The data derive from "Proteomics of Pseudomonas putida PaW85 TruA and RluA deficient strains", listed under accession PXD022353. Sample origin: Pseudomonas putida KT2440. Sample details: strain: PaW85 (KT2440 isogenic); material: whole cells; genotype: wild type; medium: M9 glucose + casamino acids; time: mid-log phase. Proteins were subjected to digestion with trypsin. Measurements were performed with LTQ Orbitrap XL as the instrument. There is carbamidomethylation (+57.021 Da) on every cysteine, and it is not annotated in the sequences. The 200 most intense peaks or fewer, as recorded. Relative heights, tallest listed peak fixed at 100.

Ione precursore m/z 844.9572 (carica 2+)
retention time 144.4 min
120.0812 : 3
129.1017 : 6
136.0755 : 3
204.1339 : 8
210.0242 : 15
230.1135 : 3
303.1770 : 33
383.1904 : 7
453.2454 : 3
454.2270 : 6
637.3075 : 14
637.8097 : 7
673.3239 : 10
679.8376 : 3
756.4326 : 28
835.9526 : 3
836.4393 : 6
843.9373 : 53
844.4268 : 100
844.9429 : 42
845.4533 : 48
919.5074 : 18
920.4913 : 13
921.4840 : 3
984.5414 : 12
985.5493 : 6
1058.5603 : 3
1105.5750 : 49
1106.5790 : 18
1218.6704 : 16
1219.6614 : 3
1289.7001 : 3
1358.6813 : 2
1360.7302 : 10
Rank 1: QTVAAIWYPIKDQR, 99%
Mods: none
Molecular formula: C78H121N21O21
Cleavages seen: 8 of 13
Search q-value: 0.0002
Source protein: Ribosomal RNA large subunit methyltransferase J (rlmJ, Q88D82)
Protein positions: 188-201
Measured neutral mass: 1687.900 Da
Order taken from the database: Q1-T2, P9-D12, Q13-R14
Fragment annotation: 136.0755 [imm. Y], 230.1135 [b2], 303.1770 [y2], 383.1904 [b4-NH3], 453.2454 [b5-H2O], 454.2270 [b5-NH3], 756.4326 [y6], 835.9526 [prec-H2O(2+)], 836.4393 [prec-NH3(2+)], 919.5074 [y7], 1105.5750 [y8], 1106.5790 [y8 isotope], 1218.6704 [y9], 1289.7001 [y10], 1360.7302 [y11]